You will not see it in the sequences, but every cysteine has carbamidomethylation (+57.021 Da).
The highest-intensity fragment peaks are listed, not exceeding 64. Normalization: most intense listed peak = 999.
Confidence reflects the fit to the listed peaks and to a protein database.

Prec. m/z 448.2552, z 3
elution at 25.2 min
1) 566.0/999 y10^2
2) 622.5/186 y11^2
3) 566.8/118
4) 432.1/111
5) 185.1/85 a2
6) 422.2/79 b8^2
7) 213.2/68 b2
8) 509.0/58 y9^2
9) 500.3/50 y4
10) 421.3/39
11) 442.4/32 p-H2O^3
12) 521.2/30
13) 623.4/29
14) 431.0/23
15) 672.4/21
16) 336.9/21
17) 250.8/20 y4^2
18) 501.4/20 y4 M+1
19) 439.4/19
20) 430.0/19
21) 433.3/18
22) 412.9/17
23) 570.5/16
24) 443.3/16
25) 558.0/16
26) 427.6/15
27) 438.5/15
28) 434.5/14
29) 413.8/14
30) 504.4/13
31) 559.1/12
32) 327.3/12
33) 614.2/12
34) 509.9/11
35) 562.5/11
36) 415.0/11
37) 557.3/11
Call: VLNMGSIKPIDR
Probability correct: 0.99
PTMs: none | Molecular formula: C58H103N17O17S | Theoretical neutral mass: 1341.7439 Da | Precursor error: -0.1 ppm | Intensity explained: 71% | Bond coverage: 4 of 11 | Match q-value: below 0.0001

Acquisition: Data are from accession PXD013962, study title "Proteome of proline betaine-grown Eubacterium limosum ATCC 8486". The specimen is from Eubacterium limosum. Sample details: strain: ATCC 8486; material: cells; medium: defined medium with 50 mM proline betaine; treatment: growth substrate proline betaine. The protein sample was treated with trypsin for digestion. Instrument of acquisition: Orbitrap Fusion. MS2 resolution: low (0.5 m/z tolerance).